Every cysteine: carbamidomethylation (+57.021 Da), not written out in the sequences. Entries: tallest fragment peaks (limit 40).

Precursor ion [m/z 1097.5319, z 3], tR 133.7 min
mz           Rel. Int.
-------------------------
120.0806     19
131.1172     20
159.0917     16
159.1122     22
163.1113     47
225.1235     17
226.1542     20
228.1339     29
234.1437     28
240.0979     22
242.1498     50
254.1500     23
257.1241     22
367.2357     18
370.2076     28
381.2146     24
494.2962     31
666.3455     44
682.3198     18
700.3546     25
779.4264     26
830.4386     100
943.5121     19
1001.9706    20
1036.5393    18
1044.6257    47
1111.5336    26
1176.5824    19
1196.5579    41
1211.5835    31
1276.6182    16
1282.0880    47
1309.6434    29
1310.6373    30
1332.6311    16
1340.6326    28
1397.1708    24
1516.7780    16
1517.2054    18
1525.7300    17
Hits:
  LQQQLEEAEGRDPQ(deam)GAMVICEQLGDLFSK (75%)
  LQQQLEEAEGRDPQGAMVICEQLGDLFSK picked at isotope +1 (10%)
Observed mass: 3289.574 Da
Fragment matches, taking the likeliest candidate: 234.1437 -> y2 | 381.2146 -> y3 | 494.2962 -> y4 | 666.3455 -> y6 | 779.4264 -> y7 | 1036.5393 -> y9 | 1196.5579 -> y10 | 1309.6434 -> y11 | 1111.5336 -> y20²⁺ | 1211.5835 -> y22²⁺ | 1340.6326 -> y24²⁺ | 1397.1708 -> y25²⁺ | 242.1498 -> b2 | 370.2076 -> b3 | 225.1235 -> b2-NH3 | 1332.6311 -> b24-H2O²⁺ | 257.1241 -> int QQ | 120.0806 -> imm F | 1310.6373 -> y11 M+1

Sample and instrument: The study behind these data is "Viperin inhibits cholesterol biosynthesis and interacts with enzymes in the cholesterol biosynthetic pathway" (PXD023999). The sample was obtained from Homo sapiens. Cleavage enzyme: trypsin. Acquired on Orbitrap Fusion with HCD.